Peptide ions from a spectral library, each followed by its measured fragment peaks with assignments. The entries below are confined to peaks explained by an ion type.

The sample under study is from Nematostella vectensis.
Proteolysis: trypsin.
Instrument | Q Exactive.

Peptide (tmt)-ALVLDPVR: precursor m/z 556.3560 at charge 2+
112.087 = 1.4 <imm(R-NH3)>
158.092 = 2.7 <y1-NH3>
169.133 = 6.5 <int PV-CO>
175.118 = 38.2 <y1>
197.128 = 6.0 <int PV>
229.117 = 1.1 <int LD>
230.169 = 14.8 <cleaved tag>
257.160 = 3.1 <y2-NH3>
273.211 = 5.0 <a1>
274.186 = 1.1 <y2>
301.206 = 13.4 <b1>
353.228 = 4.8 <y3-H2O>
354.212 = 10.6 <y3-NH3>
371.239 = 100.0 <y3>
386.295 = 3.2 <a2>
414.290 = 17.6 <b2>
469.239 = 1.2 <y4-NH3>
485.363 = 2.6 <a3>
513.358 = 18.6 <b3>
626.441 = 8.3 <b4>
698.416 = 1.7 <y6>
741.468 = 64.3 <b5>
811.500 = 2.0 <y7>
838.519 = 1.2 <b6>
Probability: 99%

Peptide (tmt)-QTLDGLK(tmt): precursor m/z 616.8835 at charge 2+
230.169 = 100.0 <cleaved tag>
330.232 = 23.0 <a1>
358.227 = 42.3 <b1>
376.275 = 43.9 <y1>
431.280 = 5.7 <a2>
441.264 = 2.4 <b2-H2O>
459.274 = 22.7 <b2>
489.358 = 6.3 <y2>
528.369 = 1.1 <y3-H2O>
544.363 = 4.5 <a3>
546.379 = 82.3 <y3>
554.347 = 2.8 <b3-H2O>
572.358 = 11.6 <b3>
644.380 = 1.1 <y4-NH3>
661.405 = 21.9 <y4>
669.373 = 1.5 <b4-H2O>
687.384 = 64.9 <b4>
744.406 = 13.8 <b5>
774.489 = 12.1 <y5>
829.495 = 7.5 <a6>
857.485 = 14.0 <b6>
875.540 = 28.3 <y6>
Probability: 99%

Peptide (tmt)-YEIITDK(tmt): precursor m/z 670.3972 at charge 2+
102.055 = 1.1 <imm(E)>
136.075 = 5.9 <imm(Y)>
215.138 = 1.0 <int IT>
230.169 = 100.0 <cleaved tag>
243.133 = 1.7 <int EI>
359.246 = 1.4 <y1-NH3>
365.237 = 13.5 <a1>
376.274 = 73.6 <y1>
393.232 = 20.6 <b1>
491.301 = 12.6 <y2>
494.279 = 10.7 <a2>
522.274 = 56.5 <b2>
607.363 = 8.6 <a3>
635.358 = 38.2 <b3>
661.390 = 10.3 <prec-H2O++>
705.431 = 21.8 <y4>
720.447 = 3.3 <a4>
748.441 = 25.6 <b4>
818.515 = 15.0 <y5>
831.479 = 1.8 <b5-H2O>
849.489 = 7.9 <b5>
929.547 = 3.3 <y6-H2O>
946.503 = 2.4 <b6-H2O>
947.558 = 16.1 <y6>
964.515 = 28.7 <b6>
Probability: 99%

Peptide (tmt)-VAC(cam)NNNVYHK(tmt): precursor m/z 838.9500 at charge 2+
110.071 = 11.5 <imm(H)>
136.075 = 2.8 <imm(Y)>
229.092 = 1.7 <int NN>
230.169 = 100.0 <cleaved tag>
301.128 = 2.0 <int YH>
301.242 = 26.0 <a1>
329.237 = 32.7 <b1>
372.280 = 2.9 <a2>
376.274 = 46.8 <y1>
400.274 = 15.6 <b2>
513.333 = 34.9 <y2>
532.310 = 3.7 <a3>
560.305 = 6.5 <b3>
676.395 = 23.0 <y3>
775.462 = 4.9 <y4>
788.389 = 6.6 <b5>
830.441 = 7.3 <prec-NH3++>
874.437 = 3.1 <a6>
885.406 = 1.6 <b6-NH3>
889.510 = 4.3 <y5>
902.432 = 21.7 <b6>
973.505 = 5.4 <a7>
984.469 = 2.2 <b7-NH3>
1001.499 = 14.1 <b7>
1003.558 = 2.4 <y6>
1117.588 = 1.9 <y7>
1136.568 = 2.1 <a8>
1147.533 = 1.3 <b8-NH3>
1164.564 = 10.0 <b8>
1260.602 = 2.0 <y8-NH3>
1273.621 = 1.3 <a9>
1277.618 = 3.5 <y8>
1301.627 = 3.4 <b9>
1331.632 = 1.4 <y9-NH3>
1348.656 = 4.7 <y9>
Probability: 99%

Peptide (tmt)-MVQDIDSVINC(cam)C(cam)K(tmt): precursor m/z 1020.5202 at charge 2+
101.071 = 2.0 <imm(Q)>
133.043 = 2.1 <imm(C(cam))>
228.133 = 2.1 <int VQ>
230.169 = 100.0 <cleaved tag>
244.092 = 2.5 <int QD>
333.215 = 19.7 <a1>
361.209 = 48.8 <b1>
376.275 = 28.7 <y1>
432.283 = 9.4 <a2>
460.278 = 34.1 <b2>
536.305 = 15.6 <y2>
560.341 = 3.2 <a3>
588.336 = 17.1 <b3>
696.334 = 17.9 <y3>
703.362 = 66.3 <b4>
788.452 = 2.2 <a5>
793.353 = 3.1 <y4-NH3>
810.377 = 39.7 <y4>
816.445 = 12.5 <b5>
923.461 = 29.5 <y5>
931.473 = 44.7 <b6>
990.512 = 2.9 <a7>
1000.489 = 4.5 <b7-H2O>
1018.503 = 15.3 <b7>
1089.580 = 4.4 <a8>
1099.562 = 8.7 <b8-H2O>
1109.559 = 41.6 <y7>
1117.571 = 17.2 <b8>
1224.589 = 23.8 <y8>
1230.656 = 13.9 <b9>
1337.672 = 27.9 <y9>
1344.696 = 5.6 <b10>
1452.695 = 15.4 <y10>
1562.740 = 3.1 <y11-H2O>
1580.754 = 14.4 <y11>
1664.767 = 4.3 <b12>
1679.826 = 14.5 <y12>
Probability: 99%

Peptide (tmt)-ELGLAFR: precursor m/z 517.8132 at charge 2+
102.055 = 1.5 <imm(E)>
112.087 = 9.3 <imm(R-NH3)>
120.081 = 46.2 <imm(F)>
157.108 = 3.2 <y1-H2O>
158.092 = 17.4 <y1-NH3>
171.112 = 1.0 <int LG>
175.118 = 100.0 <y1>
219.112 = 4.2 <int AF>
230.169 = 24.4 <cleaved tag>
284.196 = 1.5 <int LGL>
305.159 = 20.9 <y2-NH3>
322.186 = 7.0 <y2>
359.211 = 21.6 <b1>
376.197 = 5.6 <y3-NH3>
389.218 = 1.2 <int GLAF>
393.223 = 2.7 <y3>
444.300 = 3.1 <a2>
472.296 = 7.0 <b2>
506.307 = 1.3 <y4>
508.807 = 5.3 <prec-H2O++>
529.316 = 27.8 <b3>
546.302 = 2.2 <y5-NH3>
563.327 = 7.7 <y5>
614.404 = 10.4 <a4>
642.400 = 41.2 <b4>
659.386 = 2.0 <y6-NH3>
676.411 = 20.9 <y6>
685.441 = 3.5 <a5>
713.437 = 36.9 <b5>
832.508 = 2.7 <a6>
860.503 = 3.2 <b6>
Probability: 99%